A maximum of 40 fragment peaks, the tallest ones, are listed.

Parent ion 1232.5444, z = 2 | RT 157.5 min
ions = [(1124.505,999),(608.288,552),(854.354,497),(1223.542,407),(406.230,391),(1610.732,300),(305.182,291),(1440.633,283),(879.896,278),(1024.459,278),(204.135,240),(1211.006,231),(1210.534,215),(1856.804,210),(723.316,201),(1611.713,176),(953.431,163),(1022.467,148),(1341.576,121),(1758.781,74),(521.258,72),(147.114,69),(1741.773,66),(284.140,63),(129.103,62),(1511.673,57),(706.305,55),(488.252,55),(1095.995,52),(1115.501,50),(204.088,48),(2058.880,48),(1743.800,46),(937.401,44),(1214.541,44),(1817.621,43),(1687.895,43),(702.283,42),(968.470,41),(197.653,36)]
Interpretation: TDGFGIDTC[Carbamidomethyl]RSMVAVMDSDTTGK 99%
Modifications: carbamidomethylation on C9
Molecular formula: C99H162N28O39S3
Theoretical neutral mass: 2463.0716 Da
Mass error: +1.1 ppm
Explained intensity: 88%
Cleavages seen: 17 of 22
Protein match: Calpain small subunit 1 (CAPNS1, P04632)
Position in protein: 136-158
Taxon: Homo sapiens
Fragment assignments: y21^2 = 1124.505; y6 = 608.288; y8 = 854.354; prec-18^2 = 1223.542; y4 = 406.230; b15 = 1610.732; y3 = 305.182; b13 = 1440.633; y16^2 = 879.896; y10 = 1024.459; y2 = 204.135; b11 = 1210.534; b17 = 1856.804; y7 = 723.316; y9 = 953.431; y19^2 = 1022.467; b12 = 1341.576; y16 = 1758.781; y5 = 521.258; y1 = 147.114; b16 = 1741.773; y1-18 = 129.103; b14 = 1511.673; b7 = 706.305; y20^2 = 1095.995; y21-18^2 = 1115.501; b19 = 2058.880; y17^2 = 937.401

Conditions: Organism: Homo sapiens. Conditions of this sample: material: colorectal tissue, microdissected cells (FFPE); clinical group: cancer. Peptides were generated by digestion with trypsin. Method used for fragmentation: HCD.